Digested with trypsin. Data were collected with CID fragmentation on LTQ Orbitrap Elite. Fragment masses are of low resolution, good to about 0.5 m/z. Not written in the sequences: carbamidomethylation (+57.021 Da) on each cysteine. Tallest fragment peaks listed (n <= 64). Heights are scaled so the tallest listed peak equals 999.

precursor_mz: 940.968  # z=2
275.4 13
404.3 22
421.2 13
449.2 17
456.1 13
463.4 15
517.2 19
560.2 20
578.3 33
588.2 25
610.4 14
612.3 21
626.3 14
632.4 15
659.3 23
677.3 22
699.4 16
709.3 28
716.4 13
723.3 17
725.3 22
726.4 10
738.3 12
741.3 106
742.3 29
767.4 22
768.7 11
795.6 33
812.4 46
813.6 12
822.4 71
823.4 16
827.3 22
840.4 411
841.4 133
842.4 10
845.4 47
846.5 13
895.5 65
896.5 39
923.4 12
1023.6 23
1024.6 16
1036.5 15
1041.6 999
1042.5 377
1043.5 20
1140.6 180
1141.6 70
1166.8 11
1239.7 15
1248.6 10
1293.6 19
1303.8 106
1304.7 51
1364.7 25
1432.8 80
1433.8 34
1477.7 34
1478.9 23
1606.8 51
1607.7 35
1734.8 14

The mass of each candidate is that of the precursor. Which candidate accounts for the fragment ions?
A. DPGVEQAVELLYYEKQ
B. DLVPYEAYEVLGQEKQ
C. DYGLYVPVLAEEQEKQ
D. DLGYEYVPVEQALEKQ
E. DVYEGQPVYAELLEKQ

D, namely DLGYEYVPVEQALEKQ.

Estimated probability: 99%
Peak assignments: y3 (404.3), b4 (449.2), b5-H2O (560.2), b5 (578.3), y5 (588.2), y6 (716.4), b6-H2O (723.3), b6 (741.3), b6+i (742.3), a7 (812.4), b7-H2O (822.4), b7-H2O+i (823.4), b7 (840.4), b7+i (841.4), y7 (845.4), y7+i (846.5), y9-H2O (1023.6), b9 (1036.5), y9 (1041.6), y9+i (1042.5), y10 (1140.6), y10+i (1141.6), b11 (1293.6), y11 (1303.8), y11+i (1304.7), b12 (1364.7), y12 (1432.8), y12+i (1433.8), b13 (1477.7), b13+i (1478.9), b14 (1606.8), b14+i (1607.7), b15 (1734.8)